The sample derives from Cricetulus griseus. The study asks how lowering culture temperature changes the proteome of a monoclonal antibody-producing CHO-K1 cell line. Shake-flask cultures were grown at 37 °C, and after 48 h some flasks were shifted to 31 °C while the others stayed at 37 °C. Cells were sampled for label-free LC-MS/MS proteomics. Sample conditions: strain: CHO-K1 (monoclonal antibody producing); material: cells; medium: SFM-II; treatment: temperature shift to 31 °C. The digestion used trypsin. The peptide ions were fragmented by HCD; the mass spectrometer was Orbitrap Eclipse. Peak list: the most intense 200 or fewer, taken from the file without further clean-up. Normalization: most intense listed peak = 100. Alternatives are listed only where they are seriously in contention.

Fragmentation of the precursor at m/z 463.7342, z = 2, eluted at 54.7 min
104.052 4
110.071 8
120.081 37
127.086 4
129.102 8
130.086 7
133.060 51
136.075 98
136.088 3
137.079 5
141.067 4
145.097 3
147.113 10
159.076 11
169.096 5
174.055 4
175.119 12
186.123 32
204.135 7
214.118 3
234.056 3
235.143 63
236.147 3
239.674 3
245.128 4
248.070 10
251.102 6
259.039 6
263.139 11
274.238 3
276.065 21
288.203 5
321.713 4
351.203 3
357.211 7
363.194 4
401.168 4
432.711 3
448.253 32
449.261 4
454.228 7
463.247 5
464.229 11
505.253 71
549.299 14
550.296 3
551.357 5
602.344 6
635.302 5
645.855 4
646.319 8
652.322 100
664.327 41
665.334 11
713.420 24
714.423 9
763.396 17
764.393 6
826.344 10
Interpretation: YVDTPFGK [firm, 99%]
Formula: C44H63N9O13
Precursor mass error: -0.7 ppm
Share of listed intensity explained: 48%
Backbone bonds with an ion: 7 of 7
Protein: S-methyl-5'-thioadenosine phosphorylase (MTAP, G3I0I7)
Residues: 33-40
Order not shown by the fragments: none
Ion assignments:
120.081  Imm-F
129.102  y1-18
130.086  y1-17
136.075  Imm-Y
137.079  Imm-Y M+1
147.113  y1
186.123  y2-18
204.135  y2
235.143  a2
236.147  a2 M+1
245.128  b2-18
263.139  b2
351.203  y3
448.253  y4
549.299  y5
646.319  y6-18
664.327  y6
665.334  y6 M+1
763.396  y7
764.393  y7 M+1